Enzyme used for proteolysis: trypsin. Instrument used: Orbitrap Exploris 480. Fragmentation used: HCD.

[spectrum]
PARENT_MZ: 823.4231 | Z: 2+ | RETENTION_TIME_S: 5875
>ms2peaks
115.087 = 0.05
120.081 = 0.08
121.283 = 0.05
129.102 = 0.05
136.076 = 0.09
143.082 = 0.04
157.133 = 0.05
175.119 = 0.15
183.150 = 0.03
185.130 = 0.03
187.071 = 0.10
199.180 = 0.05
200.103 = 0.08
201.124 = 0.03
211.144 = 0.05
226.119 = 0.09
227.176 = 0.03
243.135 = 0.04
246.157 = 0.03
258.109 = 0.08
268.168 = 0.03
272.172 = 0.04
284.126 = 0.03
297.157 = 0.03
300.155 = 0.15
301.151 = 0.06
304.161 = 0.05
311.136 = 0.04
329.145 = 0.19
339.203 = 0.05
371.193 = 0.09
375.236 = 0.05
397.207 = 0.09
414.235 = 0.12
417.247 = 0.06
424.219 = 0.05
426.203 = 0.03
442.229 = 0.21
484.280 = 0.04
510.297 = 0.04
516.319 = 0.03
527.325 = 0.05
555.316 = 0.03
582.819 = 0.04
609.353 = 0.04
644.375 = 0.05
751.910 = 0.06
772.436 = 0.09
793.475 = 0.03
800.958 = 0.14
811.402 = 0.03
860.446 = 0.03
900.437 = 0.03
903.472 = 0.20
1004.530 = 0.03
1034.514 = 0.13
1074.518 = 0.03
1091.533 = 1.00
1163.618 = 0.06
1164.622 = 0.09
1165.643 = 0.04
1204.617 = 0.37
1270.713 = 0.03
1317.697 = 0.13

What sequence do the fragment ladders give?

Taking the precursor at m/z 823.4231 with its charge of 2+, we get a neutral mass of 1644.832 Da.

y series, read from the C-terminus, beginning at water plus a proton (19.018):
y1 175.119: +156.101 = R
y2 304.161: +129.042 = E
y3 417.247: +113.086 = L/I
y4 516.319: +99.072 = V
y5 644.375: +128.056 = Q
y6 772.436: +128.061 = Q
y7 903.472: +131.036 = M
y8 1034.514: +131.042 = M
y9 1091.533: +57.019 = G
y10 1204.617: +113.084 = L/I
y11 1317.697: +113.080 = L/I
What remains between the final y ion and the whole peptide (MH+)? 328.14 = a gap, left open

b ladder, read from the N-terminal end, beginning with a proton (1.007):
b2 143.082: +142.075 = possibly A + A
b3 200.103: +57.021 = G
b4 329.145: +129.042 = E
b5 442.229: +113.084 = L/I
b6 555.316: +113.087 = L/I

The steps fix (142.075 Da)GELLGMMQQVLER, where a mass stands for residues that they leave open. Read L as L or I.

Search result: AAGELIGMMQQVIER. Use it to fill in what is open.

142.075 = AA (calculated 142.074)
Its calculated mass is 1644.833 Da, and the precursor gives 1644.832.

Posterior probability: 99%
Fragment assignments: 175.12 y1, 304.16 y2, 417.25 y3, 516.32 y4, 644.38 y5, 772.44 y6, 903.47 y7, 1034.51 y8, 1091.53 y9, 1204.62 y10, 1317.70 y11, 143.08 b2, 200.10 b3, 329.15 b4, 442.23 b5, 555.32 b6, 1074.52 y9-NH3, 311.14 b4-H2O, 424.22 b5-H2O, 115.09 a2, 301.15 a4, 414.24 a5, 187.07 GE internal, 199.18 LI-CO internal, 227.18 LI internal, 243.14 EL internal, 258.11 AGE internal, 300.16 GEL internal, 371.19 AGEL internal